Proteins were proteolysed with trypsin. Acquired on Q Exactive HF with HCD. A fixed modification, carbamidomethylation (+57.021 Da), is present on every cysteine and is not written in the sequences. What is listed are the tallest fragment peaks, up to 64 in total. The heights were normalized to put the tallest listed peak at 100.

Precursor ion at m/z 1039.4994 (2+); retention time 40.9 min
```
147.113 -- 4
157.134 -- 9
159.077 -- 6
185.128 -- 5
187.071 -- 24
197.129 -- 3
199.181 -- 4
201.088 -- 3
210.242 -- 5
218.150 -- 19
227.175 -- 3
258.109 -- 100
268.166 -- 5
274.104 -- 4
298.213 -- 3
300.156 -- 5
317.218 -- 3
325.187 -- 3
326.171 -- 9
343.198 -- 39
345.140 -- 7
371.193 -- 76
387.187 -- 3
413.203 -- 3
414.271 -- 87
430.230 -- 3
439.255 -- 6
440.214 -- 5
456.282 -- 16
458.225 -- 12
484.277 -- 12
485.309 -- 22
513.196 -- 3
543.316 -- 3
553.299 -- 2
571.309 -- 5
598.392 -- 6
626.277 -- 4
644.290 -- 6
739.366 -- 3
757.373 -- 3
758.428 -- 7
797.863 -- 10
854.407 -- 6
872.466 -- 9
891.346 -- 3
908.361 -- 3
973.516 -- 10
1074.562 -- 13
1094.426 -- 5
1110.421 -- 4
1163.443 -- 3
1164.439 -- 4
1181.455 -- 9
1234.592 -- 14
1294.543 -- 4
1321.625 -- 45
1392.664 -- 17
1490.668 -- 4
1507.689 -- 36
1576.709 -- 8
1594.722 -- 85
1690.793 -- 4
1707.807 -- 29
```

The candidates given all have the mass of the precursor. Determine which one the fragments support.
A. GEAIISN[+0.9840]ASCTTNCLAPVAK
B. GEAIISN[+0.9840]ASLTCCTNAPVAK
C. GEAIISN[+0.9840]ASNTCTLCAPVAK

A, i.e. GEAIISN[+0.9840]ASCTTNCLAPVAK. Matching b and y ions: 24 for A, 19 for B and 20 for C.

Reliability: 0.99
Assigned peaks: y1 +K 147.113; y2 +A 218.150; y3 +V 317.218; y4 +P 414.271; y5 +A 485.309; y6 +L 598.392; y7 +C 758.428; y8 +N 872.466; y9 +T 973.516; y10 +T 1074.562; y11 +C 1234.592; y12 +S 1321.625; y13 +A 1392.664; y14 +N[+0.9840] 1507.689; y15 +S 1594.722; y15^2+ 797.863; y16 +I 1707.807; y16^2+ 854.407; b2 +GE 187.071; b3 +A 258.109; b4 +I 371.193; b5 +I 484.277; b6 +S 571.309; b8 +N[+0.9840]A 757.373; y14-17 1490.668; y15-18 1576.709; y16-17 1690.793; b6-18 553.299; b8-18 739.366; a2 159.077; a4 343.198; a5 456.282; a6 543.316; internal AI-28 157.134; internal AI 185.128; internal PV 197.129; internal II-28 199.181; internal EA 201.088; internal II 227.175; internal APV 268.166; internal SN[+0.9840]A 274.104; internal AII 298.213; internal ISN[+0.9840]A 387.187